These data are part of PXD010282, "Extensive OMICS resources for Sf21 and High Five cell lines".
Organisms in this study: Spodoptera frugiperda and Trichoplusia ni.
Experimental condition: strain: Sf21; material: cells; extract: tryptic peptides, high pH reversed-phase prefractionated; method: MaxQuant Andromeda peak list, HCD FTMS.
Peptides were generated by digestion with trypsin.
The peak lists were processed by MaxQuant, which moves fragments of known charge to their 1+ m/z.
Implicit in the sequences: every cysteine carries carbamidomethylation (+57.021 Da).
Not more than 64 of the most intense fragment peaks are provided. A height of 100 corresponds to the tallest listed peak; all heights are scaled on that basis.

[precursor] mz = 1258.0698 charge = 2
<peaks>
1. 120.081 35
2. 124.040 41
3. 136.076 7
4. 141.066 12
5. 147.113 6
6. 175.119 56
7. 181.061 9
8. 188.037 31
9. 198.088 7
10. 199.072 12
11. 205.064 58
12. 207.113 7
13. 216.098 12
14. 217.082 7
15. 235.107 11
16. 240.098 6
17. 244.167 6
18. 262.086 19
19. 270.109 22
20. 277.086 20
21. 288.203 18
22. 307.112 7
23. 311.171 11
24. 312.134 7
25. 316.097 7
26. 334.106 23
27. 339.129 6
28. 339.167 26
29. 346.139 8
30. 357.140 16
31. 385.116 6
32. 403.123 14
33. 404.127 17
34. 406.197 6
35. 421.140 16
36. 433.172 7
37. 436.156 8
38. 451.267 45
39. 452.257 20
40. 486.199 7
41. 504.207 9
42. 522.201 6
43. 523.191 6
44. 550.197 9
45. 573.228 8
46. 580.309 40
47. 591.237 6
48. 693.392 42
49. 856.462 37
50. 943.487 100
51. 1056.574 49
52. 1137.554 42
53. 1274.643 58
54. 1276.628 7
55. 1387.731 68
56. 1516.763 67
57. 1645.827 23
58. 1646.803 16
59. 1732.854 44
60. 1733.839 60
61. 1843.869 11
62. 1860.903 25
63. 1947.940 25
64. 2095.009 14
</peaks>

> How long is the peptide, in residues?
20 residues.

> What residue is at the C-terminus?
The residue is arginine (R).

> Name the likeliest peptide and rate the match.
GM[Oxidation]ESFSQSEELW[Dioxidation]LSYLEYLR - highly likely

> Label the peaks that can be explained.
120.081: imm(F), 136.076: imm(Y), 141.066: b_2-CH4SO, 175.119: y_1, 198.088: internal SQ-H2O, 199.072: internal ES-H2O, 205.064: b_2, 207.113: internal SF-CO, 216.098: internal SQ, 217.082: internal ES, 235.107: internal SF, 270.109: b_3-CH4SO, 277.086: internal M[Oxidation]E, 288.203: y_2, 316.097: b_3-H2O, 334.106: b_3, 357.140: b_4-CH4SO, 403.123: b_4-H2O, 406.197: internal YLE, 421.140: b_4, 451.267: y_3, 504.207: b_5-CH4SO, 550.197: b_5-H2O, 580.309: y_4, 591.237: b_6-CH4SO, 693.392: y_5, 856.462: y_6, 943.487: y_7, 1056.574: y_8, 1274.643: y_9, 1387.731: y_10, 1516.763: y_11, 1645.827: y_12, 1732.854: y_13, 1843.869: y_14-NH3, 1860.903: y_14, 1947.940: y_15, 2095.009: y_16

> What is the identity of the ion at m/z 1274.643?
The annotation at m/z 1274.643 is y_9, which stands for the last 9 residues (WLSYLEYLR), charge 1+.

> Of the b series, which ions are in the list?
b2, b3 and b4.

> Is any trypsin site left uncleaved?
None present.